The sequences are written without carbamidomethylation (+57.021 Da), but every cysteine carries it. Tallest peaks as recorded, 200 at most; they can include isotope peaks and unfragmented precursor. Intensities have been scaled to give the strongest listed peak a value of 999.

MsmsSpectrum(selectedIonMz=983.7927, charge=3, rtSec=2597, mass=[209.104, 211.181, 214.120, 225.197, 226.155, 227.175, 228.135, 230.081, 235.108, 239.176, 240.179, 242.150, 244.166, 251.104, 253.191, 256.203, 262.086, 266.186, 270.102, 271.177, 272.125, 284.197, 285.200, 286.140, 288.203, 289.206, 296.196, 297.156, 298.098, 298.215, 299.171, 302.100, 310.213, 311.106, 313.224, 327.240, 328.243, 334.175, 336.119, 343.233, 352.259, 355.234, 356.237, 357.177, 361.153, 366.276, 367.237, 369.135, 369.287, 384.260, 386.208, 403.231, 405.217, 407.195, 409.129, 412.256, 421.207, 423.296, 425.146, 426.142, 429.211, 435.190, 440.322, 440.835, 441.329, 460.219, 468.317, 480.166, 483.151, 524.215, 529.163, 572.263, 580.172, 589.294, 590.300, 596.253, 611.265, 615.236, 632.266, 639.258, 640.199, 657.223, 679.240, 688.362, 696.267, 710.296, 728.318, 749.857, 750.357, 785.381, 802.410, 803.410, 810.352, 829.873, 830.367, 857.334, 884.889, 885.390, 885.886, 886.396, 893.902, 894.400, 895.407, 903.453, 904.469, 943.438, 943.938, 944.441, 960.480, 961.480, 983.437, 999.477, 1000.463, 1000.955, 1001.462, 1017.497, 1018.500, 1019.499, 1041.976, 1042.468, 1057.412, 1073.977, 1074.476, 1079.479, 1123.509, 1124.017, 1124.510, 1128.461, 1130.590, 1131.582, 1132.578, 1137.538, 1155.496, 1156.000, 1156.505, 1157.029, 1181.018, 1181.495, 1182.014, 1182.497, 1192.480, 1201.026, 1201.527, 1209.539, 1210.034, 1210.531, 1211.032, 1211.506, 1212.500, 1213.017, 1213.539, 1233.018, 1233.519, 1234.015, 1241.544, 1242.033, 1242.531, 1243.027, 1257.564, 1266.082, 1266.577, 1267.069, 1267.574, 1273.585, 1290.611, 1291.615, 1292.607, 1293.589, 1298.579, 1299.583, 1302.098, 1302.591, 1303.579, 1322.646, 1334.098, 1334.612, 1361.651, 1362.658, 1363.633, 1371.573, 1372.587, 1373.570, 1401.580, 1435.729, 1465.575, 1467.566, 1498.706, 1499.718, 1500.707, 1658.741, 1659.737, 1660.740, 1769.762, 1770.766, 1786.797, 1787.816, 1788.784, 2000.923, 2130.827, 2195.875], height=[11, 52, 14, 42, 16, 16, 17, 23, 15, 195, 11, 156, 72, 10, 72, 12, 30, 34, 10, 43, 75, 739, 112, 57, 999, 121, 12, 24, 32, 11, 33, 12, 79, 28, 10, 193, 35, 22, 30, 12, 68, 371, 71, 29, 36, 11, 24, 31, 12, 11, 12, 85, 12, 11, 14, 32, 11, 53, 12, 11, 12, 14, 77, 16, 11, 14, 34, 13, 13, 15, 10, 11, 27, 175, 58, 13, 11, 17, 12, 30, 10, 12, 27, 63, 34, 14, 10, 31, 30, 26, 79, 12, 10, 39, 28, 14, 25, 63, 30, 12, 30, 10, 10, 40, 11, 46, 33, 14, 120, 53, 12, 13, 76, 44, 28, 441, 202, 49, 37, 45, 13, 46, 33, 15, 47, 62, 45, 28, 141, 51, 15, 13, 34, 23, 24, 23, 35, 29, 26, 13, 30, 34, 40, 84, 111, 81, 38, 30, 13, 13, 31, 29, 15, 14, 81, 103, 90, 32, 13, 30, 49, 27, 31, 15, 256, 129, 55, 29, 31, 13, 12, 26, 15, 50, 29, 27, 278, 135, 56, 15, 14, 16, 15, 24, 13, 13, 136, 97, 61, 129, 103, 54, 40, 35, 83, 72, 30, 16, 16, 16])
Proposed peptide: GLLALGDYM[+15.9949]NVQCHACIGGTNVGEDIR
Reliability: 99%
Calculated monoisotopic mass: 2948.3579 Da | Mass error: -0.6 ppm | Source protein: Eukaryotic initiation factor 4A-III (EIF4A3, P38919) | Position in protein: 125-151 | Observed mass: 2948.356 Da
Assignments: 288.20 -> y_2 | 284.20 -> b_3 | 1017.50 -> y_10 | 355.23 -> b_4 | 1361.65 -> y_13 | 1290.61 -> y_12 | 1018.50 -> y_10 M+1 | 327.24 -> a_4 | 589.29 -> y_5 | 242.15 -> int(ALG) | 1130.59 -> y_11 | 1498.71 -> y_14 | 1362.66 -> y_13 M+1 | 1291.62 -> y_12 M+1 | 1658.74 -> y_15 | 289.21 -> y_2 M+1 | 960.48 -> y_9 | 285.20 -> b_3 M+1 | 1659.74 -> y_15 M+1 | 1499.72 -> y_14 M+1 | 403.23 -> y_3 | 1786.80 -> y_16 | 802.41 -> y_7 | 440.32 -> a_5 | 1000.46 -> y_18²⁺ | 1787.82 -> y_16 M+1 | 356.24 -> b_4 M+1 | 885.39 -> y_16-NH3²⁺ | 688.36 -> y_6 | 590.30 -> y_5 M+1 | 286.14 -> int(LGD) | 1660.74 -> y_15 M+2 | 961.48 -> y_9 M+1 | 1019.50 -> y_10 M+2 | 1073.98 -> y_19²⁺ | 943.44 -> y_17²⁺ | 271.18 -> y_2-NH3 | 1769.76 -> y_16-NH3 | 903.45 -> y_8 | 829.87 -> y_15²⁺ | 1041.98 -> y_19-CH4SO²⁺ | 361.15 -> int(M[+15.9949]NV) | 328.24 -> a_4 M+1 | 1181.02 -> y_21-CH4SO²⁺ | 1770.77 -> y_16-NH3 M+1 | 468.32 -> b_5 | 266.19 -> b_3-H2O | 943.94 -> y_17²⁺ M+1 | 1074.48 -> y_19²⁺ M+1 | 298.10 -> int(CH) | 369.14 -> int(CHA) | 749.86 -> y_14²⁺ | 750.36 -> y_14²⁺ M+1 | 336.12 -> int(GDY) | 885.89 -> y_16-NH3²⁺ M+1 | 893.90 -> y_16²⁺ | 262.09 -> int(M[+15.9949]N) | 1233.02 -> y_22-NH3²⁺ | 357.18 -> int(ALGD) | 311.11 -> int(YM[+15.9949]) | 830.37 -> y_15²⁺ M+1 | 785.38 -> y_7-NH3 | 884.89 -> y_16-H2O²⁺ | 228.14 -> int(VQ) | 227.18 -> int(LL) | 1233.52 -> y_22-NH3²⁺ M+1 | 524.22 -> int(YM[+15.9949]NV) | 1273.59 -> y_12-NH3 | 944.44 -> y_17²⁺ M+2 | 1234.02 -> y_22-NH3²⁺ M+2 | 214.12 -> int(NV) | 999.48 -> y_10-H2O | 483.15 -> int(GDYM[+15.9949]) | 1213.02 -> y_21²⁺ | 803.41 -> y_7 M+1 | 302.10 -> int(GED) | 256.20 -> a_3 | 425.15 -> int(YM[+15.9949]N) | 209.10 -> int(HA) | 298.22 -> int(LLA) | 572.26 -> y_5-NH3 | 441.33 -> a_5 M+1 | 529.16 -> int(CHAC) | 894.40 -> y_16²⁺ M+1 | 270.10 -> int(CH-CO)

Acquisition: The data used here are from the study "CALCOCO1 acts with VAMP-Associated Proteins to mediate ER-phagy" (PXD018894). The biological source of the sample is Homo sapiens. Experimental condition: strain: Flp-In T-REx HEK293; material: cell lysate; genotype: stable expression of EGFP-CALCOCO1; treatment: bait: EGFP-CALCOCO1; extract: GFP immunoprecipitate. The sample was digested using trypsin. The peptide ions were fragmented by HCD; the mass spectrometer was Q Exactive.